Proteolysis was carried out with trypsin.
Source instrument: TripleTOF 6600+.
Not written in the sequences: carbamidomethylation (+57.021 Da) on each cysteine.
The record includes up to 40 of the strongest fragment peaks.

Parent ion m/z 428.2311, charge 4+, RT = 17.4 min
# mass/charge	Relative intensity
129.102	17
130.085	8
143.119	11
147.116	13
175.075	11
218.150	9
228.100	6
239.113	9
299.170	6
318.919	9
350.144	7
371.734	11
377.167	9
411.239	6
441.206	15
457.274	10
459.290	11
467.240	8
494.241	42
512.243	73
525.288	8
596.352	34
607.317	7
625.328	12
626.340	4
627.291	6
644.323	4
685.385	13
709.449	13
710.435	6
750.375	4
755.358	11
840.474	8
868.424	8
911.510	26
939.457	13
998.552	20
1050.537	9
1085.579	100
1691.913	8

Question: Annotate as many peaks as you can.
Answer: y1 147.116, y2 218.150, y4 459.290, y5 596.352, y6 709.449, y7 840.474, y8 911.510, y9 998.552, y10 1085.579, b2 239.113, b4 441.206, b5 512.243, b6 625.328, y1-H2O 129.102, y1-NH3 130.085, y12-H2O^2+ 626.340, b5-H2O 494.241, b6-H2O 607.317

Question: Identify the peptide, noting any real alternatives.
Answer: THTTAISSAMLHQLAK
Confidence in the match: 0.99
Other possibilities: n/a

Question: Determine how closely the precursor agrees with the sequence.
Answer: Error +1.3 ppm vs. calculated m/z 428.2305.

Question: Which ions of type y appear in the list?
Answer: y1, y2, y4, y5, y6, y7, y8, y9 and y10.